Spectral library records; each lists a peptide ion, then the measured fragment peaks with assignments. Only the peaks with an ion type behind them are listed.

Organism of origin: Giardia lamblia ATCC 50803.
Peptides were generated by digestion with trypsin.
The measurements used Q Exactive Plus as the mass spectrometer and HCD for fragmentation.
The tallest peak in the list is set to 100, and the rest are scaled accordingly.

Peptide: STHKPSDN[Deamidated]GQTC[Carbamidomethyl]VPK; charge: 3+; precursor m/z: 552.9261
129.102 56 y1-H2O
130.086 16 y1-NH3
133.043 12 imm(C(cam))
147.113 31 y1
161.092 21 a2
186.087 17 int. GQ
189.087 18 b2
226.154 20 y2-H2O
244.165 100 y2
266.161 24 int. HK
326.144 11 b3
343.232 7 y3
368.173 8 b7-H2O++
377.180 13 b7++
425.686 8 b8-H2O++
434.693 38 b8++
454.243 15 b4
490.234 16 y13+++
503.261 8 y4
518.235 6 b10-H2O++
546.925 13 prec-H2O+++
547.254 15 prec-NH3+++
568.751 7 b11-H2O++
604.314 27 y5
648.762 8 b12-H2O++
666.319 11 y12++
732.363 8 y6
734.858 10 y13++
772.354 7 y7-NH3
789.392 47 y7
904.420 12 y8
1203.527 17 y11
Probability correct: 0.99

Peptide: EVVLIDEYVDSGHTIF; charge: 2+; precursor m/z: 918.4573
136.076 23 imm(Y)
185.165 18 int. VL-CO
187.144 7 int. TI-CO
197.128 5 int. TI-H2O
199.181 15 int. LI-CO
201.123 55 a2
211.108 5 b2-H2O
213.160 24 int. VL
215.139 16 int. TI
227.175 6 int. LI
229.118 100 b2
310.177 32 b3-H2O
328.186 91 b3
342.203 9 int. LID
358.161 6 int. IDE
413.273 8 a4
423.259 16 b4-H2O
441.270 42 b4
517.279 5 y4
661.330 5 y6
776.356 7 y7
1038.496 8 y9
1264.543 8 y11-H2O
1282.554 40 y11
1395.640 19 y12
Probability correct: 0.99

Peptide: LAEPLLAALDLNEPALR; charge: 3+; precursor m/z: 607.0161
157.133 38 a2
175.119 56 y1
185.128 48 b2
300.155 12 int. ALD
324.227 17 int. PLL
456.293 100 y4
524.311 14 b5
585.336 12 y5
681.373 15 y6-H2O
699.375 74 y6
708.432 19 b7
779.469 15 b8
812.461 16 y7
927.487 56 y8
Probability correct: 0.99